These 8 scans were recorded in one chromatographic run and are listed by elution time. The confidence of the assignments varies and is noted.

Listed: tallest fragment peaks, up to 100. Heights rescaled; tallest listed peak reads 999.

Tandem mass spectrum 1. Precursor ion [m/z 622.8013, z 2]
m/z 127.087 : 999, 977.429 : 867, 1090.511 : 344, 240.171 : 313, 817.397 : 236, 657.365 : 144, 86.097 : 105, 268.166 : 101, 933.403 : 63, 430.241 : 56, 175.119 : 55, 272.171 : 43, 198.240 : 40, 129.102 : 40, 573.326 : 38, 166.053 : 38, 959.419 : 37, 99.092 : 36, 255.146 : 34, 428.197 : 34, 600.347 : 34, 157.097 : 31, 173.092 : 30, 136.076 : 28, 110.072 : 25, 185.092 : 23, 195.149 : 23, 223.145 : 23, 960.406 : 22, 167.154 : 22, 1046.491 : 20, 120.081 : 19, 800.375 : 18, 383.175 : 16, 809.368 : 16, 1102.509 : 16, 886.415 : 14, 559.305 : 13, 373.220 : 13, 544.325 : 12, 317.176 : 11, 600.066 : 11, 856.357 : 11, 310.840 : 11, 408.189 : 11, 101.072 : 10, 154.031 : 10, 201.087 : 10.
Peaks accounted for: a1 at 127.087, y9 at 977.429, y10 at 1090.511, a2 at 240.171, y8 at 817.397, y7 at 657.365, imm. L/I at 86.097, b2 at 268.166, y4 at 430.241, y1 at 175.119, y2 at 272.171, y9-H2O at 959.419, y2-NH3 at 255.146, b3 at 428.197, y6 at 600.347, y9-NH3 at 960.406, y8-NH3 at 800.375, y3 at 373.220
Putative IDs: {"(+57.02)-PLC(+57.02)C(+57.02)GGIGTPR": "80%"}

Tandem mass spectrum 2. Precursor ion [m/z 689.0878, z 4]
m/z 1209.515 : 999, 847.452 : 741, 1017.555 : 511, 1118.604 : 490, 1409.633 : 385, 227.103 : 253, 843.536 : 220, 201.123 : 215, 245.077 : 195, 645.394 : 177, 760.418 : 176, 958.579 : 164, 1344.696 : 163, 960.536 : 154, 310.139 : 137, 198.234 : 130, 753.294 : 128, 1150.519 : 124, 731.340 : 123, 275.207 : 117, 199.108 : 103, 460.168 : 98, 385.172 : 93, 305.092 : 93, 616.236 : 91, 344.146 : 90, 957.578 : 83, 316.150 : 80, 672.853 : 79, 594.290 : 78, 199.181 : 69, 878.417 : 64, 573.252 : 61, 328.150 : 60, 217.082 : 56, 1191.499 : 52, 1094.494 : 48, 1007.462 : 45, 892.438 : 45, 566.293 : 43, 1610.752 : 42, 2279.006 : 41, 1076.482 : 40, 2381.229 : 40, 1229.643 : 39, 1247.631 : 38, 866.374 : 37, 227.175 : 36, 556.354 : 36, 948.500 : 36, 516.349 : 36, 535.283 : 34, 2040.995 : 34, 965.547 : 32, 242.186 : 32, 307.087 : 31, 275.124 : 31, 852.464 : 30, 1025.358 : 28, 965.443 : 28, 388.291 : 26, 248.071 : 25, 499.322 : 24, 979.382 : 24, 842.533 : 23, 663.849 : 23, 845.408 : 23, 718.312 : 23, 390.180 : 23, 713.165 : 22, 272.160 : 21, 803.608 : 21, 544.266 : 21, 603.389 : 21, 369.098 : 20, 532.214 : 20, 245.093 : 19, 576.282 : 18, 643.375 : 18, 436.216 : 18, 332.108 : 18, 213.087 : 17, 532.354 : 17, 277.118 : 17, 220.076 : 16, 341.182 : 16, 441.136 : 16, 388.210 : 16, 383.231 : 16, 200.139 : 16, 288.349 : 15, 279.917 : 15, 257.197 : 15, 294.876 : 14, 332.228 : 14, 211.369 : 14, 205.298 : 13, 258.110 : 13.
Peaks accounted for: y7 at 847.452, y9 at 1017.555, y10 at 1118.604, b12 at 1409.633, internal PE at 227.103, b2 at 201.123, internal DE at 245.077, y5 at 645.394, y6 at 760.418, y12 at 1344.696, y8 at 960.536, internal PET-H2O at 310.139, y2 at 275.207, internal PE-CO at 199.108, internal SDEQ at 460.168, internal PETG at 385.172, internal VDE at 344.146, b3 at 316.150, y12^2+ at 672.853, internal PET at 328.150, internal ES at 217.082, y11-H2O at 1229.643, y4 at 516.349, internal IK at 242.186, internal HH at 275.124, y3 at 388.291, y4-NH3 at 499.322, y12-H2O^2+ at 663.849, internal TGL at 272.160, b5 at 544.266, internal ESD at 332.108, internal DP at 213.087, internal FE at 277.118, internal LHH at 388.210, y2-H2O at 257.197, internal EQ at 258.110
Putative IDs: {"TVDEVLHHFESDPETGLSDEQIKK": "75%"}

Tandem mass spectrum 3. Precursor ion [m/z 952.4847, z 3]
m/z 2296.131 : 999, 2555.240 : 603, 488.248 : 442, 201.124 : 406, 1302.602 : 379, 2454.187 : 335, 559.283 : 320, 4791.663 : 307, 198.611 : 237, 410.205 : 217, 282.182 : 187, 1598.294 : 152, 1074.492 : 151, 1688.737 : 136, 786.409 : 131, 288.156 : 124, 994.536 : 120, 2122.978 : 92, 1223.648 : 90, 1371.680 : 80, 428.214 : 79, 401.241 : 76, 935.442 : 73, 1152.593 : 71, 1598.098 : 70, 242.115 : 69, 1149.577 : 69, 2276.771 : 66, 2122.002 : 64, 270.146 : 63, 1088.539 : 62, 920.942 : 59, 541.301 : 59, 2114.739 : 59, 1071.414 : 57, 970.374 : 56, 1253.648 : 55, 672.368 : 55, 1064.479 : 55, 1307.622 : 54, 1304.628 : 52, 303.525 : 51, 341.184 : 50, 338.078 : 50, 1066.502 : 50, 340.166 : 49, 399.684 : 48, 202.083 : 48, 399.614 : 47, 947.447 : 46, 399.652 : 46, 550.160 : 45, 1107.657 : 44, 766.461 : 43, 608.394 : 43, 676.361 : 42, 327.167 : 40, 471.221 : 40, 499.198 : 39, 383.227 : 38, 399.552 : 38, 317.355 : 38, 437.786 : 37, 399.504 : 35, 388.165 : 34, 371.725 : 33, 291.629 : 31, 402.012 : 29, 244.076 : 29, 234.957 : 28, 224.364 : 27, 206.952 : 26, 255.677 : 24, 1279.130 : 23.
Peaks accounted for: b21 at 2296.131, y23 at 2555.240, y4 at 488.248, b2 at 201.124, y11 at 1302.602, y22 at 2454.187, y5 at 559.283, b3-H2O at 282.182, y9 at 1074.492, y15 at 1688.737, y7 at 786.409, internal SVT at 288.156, b4 at 401.241, internal APT at 270.146, b6-H2O at 541.301, y6 at 672.368, y4-NH3 at 471.221, b4-H2O at 383.227, internal C(+57.02)NL at 388.165
Putative IDs: {"ISVTGTPLQIRPSSDVEQC(+57.02)NLAPTDR via the M+1 peak": "90%"}
Protein match: KH domain-containing protein (A0A3Q0KL47) | Residues the ladder does not order: I1-S2, G5-R11, P12-D15, V16-E17, Q18-C19, P23-R26

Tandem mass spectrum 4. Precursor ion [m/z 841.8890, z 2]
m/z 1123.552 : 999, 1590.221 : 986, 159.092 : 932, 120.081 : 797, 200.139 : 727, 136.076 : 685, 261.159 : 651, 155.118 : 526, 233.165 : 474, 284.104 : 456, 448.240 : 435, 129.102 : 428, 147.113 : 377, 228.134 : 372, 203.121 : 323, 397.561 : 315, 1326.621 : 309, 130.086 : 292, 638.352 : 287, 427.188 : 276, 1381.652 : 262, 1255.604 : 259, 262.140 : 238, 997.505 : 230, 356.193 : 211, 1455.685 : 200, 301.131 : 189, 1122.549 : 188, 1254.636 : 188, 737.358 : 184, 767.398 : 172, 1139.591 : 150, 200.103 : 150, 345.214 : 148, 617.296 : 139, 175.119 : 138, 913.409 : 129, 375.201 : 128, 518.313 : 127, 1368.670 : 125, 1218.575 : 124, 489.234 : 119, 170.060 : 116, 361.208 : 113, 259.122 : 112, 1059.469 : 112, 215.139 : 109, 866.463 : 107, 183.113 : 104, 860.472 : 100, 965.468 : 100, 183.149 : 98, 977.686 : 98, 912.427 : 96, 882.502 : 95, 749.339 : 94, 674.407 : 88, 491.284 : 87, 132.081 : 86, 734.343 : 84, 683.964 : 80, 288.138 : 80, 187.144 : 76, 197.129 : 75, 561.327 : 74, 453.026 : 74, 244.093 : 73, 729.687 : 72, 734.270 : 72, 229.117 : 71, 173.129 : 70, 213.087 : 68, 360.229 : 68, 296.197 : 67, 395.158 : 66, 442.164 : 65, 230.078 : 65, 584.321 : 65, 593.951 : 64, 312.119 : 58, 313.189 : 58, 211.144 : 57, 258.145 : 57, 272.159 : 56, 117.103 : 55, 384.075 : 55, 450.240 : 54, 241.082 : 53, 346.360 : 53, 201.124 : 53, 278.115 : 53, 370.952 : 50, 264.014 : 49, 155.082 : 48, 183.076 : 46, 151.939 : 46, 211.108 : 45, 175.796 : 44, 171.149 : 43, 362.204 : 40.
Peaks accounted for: imm. W at 159.092, imm. Y at 136.076, b2-NH3 at 284.104, y4 at 448.240, y1-H2O at 129.102, y1 at 147.113, y1-NH3 at 130.086, y12 at 1381.652, y2 at 262.140, b2 at 301.131, y11 at 1218.575, y3 at 361.208, y8 at 860.472, y6 at 674.407, y5 at 561.327
Putative IDs: {"WNYNDEADLLSVDK via the M+1 peak": "99%"}
Protein match: Glucosidase II subunit alpha (G4M039) | Residues the ladder does not order: W1-N2, N4-E6, A7-D8

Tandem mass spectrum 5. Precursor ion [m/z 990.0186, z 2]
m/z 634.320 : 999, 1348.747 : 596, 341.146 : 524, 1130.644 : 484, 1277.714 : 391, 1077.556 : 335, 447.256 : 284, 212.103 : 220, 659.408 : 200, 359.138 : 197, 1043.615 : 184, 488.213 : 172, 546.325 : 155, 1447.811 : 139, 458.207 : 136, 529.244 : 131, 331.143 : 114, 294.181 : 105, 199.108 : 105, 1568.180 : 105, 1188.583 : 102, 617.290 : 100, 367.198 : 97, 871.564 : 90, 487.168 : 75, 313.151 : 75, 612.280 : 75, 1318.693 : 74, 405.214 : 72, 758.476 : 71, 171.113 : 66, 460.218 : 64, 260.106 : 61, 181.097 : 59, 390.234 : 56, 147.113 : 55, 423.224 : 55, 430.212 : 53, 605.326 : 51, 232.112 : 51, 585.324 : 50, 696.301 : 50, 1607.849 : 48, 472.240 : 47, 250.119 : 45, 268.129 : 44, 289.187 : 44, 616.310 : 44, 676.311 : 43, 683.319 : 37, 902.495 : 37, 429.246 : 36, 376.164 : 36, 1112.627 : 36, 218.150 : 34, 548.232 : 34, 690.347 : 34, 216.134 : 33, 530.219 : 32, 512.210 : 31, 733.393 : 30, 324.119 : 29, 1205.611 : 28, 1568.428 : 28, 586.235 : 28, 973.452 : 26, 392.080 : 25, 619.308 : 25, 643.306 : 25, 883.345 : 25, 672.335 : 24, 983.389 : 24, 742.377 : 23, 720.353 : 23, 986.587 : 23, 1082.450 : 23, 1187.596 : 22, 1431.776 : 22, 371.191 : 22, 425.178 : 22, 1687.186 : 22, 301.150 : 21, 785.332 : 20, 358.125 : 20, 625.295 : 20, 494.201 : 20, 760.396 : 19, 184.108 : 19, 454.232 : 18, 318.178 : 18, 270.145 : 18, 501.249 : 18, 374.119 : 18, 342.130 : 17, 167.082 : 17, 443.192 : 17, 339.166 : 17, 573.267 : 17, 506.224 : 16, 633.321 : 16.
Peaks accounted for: y14 at 1348.747, y12 at 1130.644, y13 at 1277.714, y5 at 447.256, y7 at 659.408, internal PTC(+57.02) at 359.138, y11 at 1043.615, y6 at 546.325, y15 at 1447.811, internal PTC(+57.02)V at 458.207, internal PTC(+57.02)VA at 529.244, internal C(+57.02)VA at 331.143, y9 at 871.564, b6-H2O at 612.280, internal VAFS at 405.214, y8 at 758.476, y4 at 390.234, y1 at 147.113, y16 at 1607.849, y3 at 289.187, internal PTC(+57.02)VAF at 676.311, b7-H2O at 683.319, y5-H2O at 429.246, y12-H2O at 1112.627, y2 at 218.150, y10 at 986.587, b4 at 371.191, internal GTAA at 301.150, b3 at 270.145
Putative IDs: {"ATPTC(+57.02)VAFSGDLVLVGTAAK via the M+1 peak": "99%"}
Residues the ladder does not order: A1-P3

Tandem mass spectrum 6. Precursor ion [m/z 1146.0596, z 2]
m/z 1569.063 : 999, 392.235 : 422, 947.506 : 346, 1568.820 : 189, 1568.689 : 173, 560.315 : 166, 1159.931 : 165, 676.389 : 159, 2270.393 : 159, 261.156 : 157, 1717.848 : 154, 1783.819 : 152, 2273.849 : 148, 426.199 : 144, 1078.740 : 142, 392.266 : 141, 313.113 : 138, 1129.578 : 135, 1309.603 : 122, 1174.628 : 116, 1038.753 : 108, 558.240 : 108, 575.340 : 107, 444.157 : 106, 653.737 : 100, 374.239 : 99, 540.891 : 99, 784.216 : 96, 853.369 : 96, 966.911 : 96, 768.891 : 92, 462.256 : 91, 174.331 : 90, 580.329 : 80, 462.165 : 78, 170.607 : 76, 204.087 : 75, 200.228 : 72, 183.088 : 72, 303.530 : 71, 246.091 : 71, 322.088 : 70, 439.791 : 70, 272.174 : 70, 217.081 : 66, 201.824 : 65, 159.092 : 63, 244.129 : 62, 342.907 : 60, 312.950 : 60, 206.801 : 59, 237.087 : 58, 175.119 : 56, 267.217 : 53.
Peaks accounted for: y9 at 947.506, y6 at 676.389, y11 at 1174.628, y5 at 575.340, b4-H2O at 444.157, y4 at 462.256, b4 at 462.165, b2 at 246.091
Putative IDs: {"MNDTILEN(+0.98)GQNIGDVTLDSIK": "85%"}
Protein match: LLGL domain-containing protein (A0A5K4FD99) | Residues the ladder does not order: M1-N2, D3-T4, I5-Q10, N11-I12, G13-V15, D18-K21

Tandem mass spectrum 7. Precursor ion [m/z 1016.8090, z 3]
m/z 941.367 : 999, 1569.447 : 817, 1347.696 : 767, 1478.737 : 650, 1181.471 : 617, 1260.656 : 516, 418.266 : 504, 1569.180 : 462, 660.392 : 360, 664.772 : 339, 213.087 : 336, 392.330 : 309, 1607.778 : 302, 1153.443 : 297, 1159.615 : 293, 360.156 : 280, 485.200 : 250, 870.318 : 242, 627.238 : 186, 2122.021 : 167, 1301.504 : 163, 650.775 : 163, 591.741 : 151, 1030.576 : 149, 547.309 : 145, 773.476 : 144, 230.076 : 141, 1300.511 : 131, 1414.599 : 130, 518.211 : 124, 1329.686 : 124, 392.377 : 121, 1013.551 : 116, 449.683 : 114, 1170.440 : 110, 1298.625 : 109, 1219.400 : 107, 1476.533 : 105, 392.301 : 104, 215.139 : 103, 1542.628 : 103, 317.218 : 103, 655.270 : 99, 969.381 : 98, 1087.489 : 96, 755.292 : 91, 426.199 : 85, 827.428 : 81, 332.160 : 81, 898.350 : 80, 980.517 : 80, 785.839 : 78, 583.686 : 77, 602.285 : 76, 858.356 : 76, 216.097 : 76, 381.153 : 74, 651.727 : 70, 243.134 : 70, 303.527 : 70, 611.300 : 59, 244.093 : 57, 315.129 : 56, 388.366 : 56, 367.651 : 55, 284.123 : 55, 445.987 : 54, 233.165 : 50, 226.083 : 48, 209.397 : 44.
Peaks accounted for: y12 at 1347.696, y13 at 1478.737, b11 at 1181.471, y11 at 1260.656, y4 at 418.266, y6 at 660.392, b12^2+ at 664.772, internal PD at 213.087, y14 at 1607.778, y10 at 1159.615, internal PDF at 360.156, b9^2+ at 485.200, y9 at 1030.576, y5 at 547.309, y7 at 773.476, b5 at 518.211, y12-H2O at 1329.686, y9-NH3 at 1013.551, b8^2+ at 449.683, internal IE-CO at 215.139, y3 at 317.218, b6 at 655.270, b9 at 969.381, b8 at 898.350, b14^2+ at 785.839, internal PDFIE at 602.285, internal QD-CO at 216.097, internal HQD at 381.153, internal IE at 243.134, internal QD at 244.093, internal QDA at 315.129, internal DAP at 284.123
Putative IDs: {"M(+15.99)MS(-18.01)GIHQDAPDFIEMSTEQEILETGIK": "55%", "MM(+15.99)S(-18.01)GIHQDAPDFIEMSTEQEILETGIK": "25%", "M(+15.99)MSGIHQD(-18.01)APDFIEMSTEQEILETGIK": "5%"}
The doubt is over which residue is modified.
Protein match: ATP synthase subunit beta (A0A3Q0KEM2)

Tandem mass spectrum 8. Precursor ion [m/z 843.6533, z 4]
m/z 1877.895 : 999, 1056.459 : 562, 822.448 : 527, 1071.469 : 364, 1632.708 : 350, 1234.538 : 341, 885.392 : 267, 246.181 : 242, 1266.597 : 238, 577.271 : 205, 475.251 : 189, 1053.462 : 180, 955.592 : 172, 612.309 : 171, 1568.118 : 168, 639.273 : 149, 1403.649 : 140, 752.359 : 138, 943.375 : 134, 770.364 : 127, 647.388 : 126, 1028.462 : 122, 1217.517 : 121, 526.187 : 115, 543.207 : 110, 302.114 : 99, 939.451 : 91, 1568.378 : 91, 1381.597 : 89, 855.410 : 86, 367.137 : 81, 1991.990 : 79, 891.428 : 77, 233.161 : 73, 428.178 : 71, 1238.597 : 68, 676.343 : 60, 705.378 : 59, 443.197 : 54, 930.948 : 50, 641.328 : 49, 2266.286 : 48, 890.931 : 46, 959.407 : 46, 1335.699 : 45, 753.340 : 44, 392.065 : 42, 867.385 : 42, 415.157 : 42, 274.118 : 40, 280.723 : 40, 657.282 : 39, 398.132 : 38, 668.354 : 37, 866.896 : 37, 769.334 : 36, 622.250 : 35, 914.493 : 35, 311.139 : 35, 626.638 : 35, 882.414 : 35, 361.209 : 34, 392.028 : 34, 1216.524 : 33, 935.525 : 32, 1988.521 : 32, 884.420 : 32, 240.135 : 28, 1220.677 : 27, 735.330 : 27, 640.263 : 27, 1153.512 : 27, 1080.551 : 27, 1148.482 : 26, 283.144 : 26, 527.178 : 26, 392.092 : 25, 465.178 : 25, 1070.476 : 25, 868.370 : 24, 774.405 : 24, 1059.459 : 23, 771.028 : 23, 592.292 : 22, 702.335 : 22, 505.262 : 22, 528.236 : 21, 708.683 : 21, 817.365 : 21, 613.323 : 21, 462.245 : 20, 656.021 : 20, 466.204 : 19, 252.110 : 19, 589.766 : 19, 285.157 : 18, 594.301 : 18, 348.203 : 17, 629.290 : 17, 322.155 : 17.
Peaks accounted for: y17 at 1877.895, y7 at 822.448, b9 at 1071.469, b10 at 1234.538, b8 at 885.392, y2 at 246.181, internal PLHND at 577.271, y4 at 475.251, b9-H2O at 1053.462, y5 at 612.309, b6-H2O at 639.273, b7-H2O at 752.359, b7 at 770.364, b10-NH3 at 1217.517, b5-H2O at 526.187, internal PAGSDD at 543.207, internal DW at 302.114, y17^2+ at 939.451, b11 at 1381.597, y15^2+ at 855.410, internal HND at 367.137, y16^2+ M+1 at 891.428, internal PAGSD at 428.178, internal PLHNDV at 676.343, y17-NH3^2+ at 930.948, y16^2+ at 890.931, y11 at 1335.699, b7-NH3 at 753.340, b8-H2O at 867.385, internal N(+0.98)GNQ at 415.157, internal DW-CO at 274.118, b6 at 657.282, b4-H2O at 398.132, y11^2+ at 668.354, internal YF at 311.139, y17^3+ at 626.638, y16-NH3^2+ at 882.414, y3 at 361.209, b10-H2O at 1216.524, y8 at 935.525, y10 at 1220.677, b6-NH3 at 640.263, internal YF-CO at 283.144, b5-NH3 at 527.178, internal DWY at 465.178, b8-NH3 at 868.370, internal PLHN at 462.245, internal HNDV at 466.204, internal HN at 252.110, y5-H2O at 594.301, internal PLH at 348.203, a6 at 629.290
Putative IDs: {"EN(+0.98)GNQLIDWYFIPAGSDDDREIPLHNDVK": "70%", "ENGNQ(+0.98)LIDWYFIPAGSDDDREIPLHNDVK": "20%", "ENGN(+0.98)QLIDWYFIPAGSDDDREIPLHNDVK": "10%"}
The doubt is over which residue is modified.

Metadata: organism=Schistosoma mansoni. Sample conditions: material: esophageal fragment; time: adult, 45 days after mouse infection. Proteolysis: trypsin.